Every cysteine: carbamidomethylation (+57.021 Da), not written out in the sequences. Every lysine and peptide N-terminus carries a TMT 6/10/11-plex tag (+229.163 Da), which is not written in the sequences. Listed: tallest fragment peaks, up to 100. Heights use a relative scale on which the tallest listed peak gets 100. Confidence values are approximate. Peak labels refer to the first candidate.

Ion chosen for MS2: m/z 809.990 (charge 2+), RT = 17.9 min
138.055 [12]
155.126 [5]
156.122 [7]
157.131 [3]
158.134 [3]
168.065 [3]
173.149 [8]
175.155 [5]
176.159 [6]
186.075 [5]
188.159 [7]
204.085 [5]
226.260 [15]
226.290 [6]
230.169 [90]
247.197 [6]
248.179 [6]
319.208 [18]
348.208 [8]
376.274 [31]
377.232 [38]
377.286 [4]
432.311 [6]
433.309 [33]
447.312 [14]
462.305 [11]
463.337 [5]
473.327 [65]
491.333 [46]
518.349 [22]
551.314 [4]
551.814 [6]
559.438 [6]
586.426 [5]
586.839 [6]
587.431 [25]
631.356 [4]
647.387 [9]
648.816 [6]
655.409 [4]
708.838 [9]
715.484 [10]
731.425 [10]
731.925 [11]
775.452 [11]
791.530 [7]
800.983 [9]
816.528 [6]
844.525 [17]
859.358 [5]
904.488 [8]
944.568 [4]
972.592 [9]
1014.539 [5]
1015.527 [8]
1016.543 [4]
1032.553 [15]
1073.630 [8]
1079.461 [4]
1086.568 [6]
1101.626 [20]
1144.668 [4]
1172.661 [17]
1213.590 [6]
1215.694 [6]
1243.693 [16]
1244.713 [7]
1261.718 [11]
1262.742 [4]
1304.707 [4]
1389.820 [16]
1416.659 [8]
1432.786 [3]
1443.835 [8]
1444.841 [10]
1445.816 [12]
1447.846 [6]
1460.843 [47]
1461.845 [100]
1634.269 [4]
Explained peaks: cleaved tag at 230.169 | y_1 at 376.274 | y_2 at 447.312 | y_3 at 518.349 | b_5(2+) at 551.314 | a_1 at 559.438 | b_6(2+) at 586.839 | b_1 at 587.431 | y_4 at 647.387 | b_2 at 715.484 | y_5 at 775.452 | parent-18(2+) at 800.983 | a_3 at 816.528 | b_3 at 844.525 | y_6 at 904.488 | b_4 at 972.592 | y_7-18 at 1014.539 | y_7-17 at 1015.527 | y_7 at 1032.553 | a_5 at 1073.630 | b_5 at 1101.626 | a_6 at 1144.668 | b_6 at 1172.661 | b_7 at 1243.693
Call: KQEQEAAK - almost certain
Chemical formula: C62[13C]12H126N15[15N]3O21 | Share of listed intensity explained: 36%

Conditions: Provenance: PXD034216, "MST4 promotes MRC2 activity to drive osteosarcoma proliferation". Sample organism: Homo sapiens. Recorded for this sample: strain: SaOS-2; material: osteosarcoma cells; tmt mix: MST4 overexpression and empty vector control, three replicates each. Cleavage enzyme: trypsin. How were the spectra acquired? On Orbitrap Fusion, using HCD.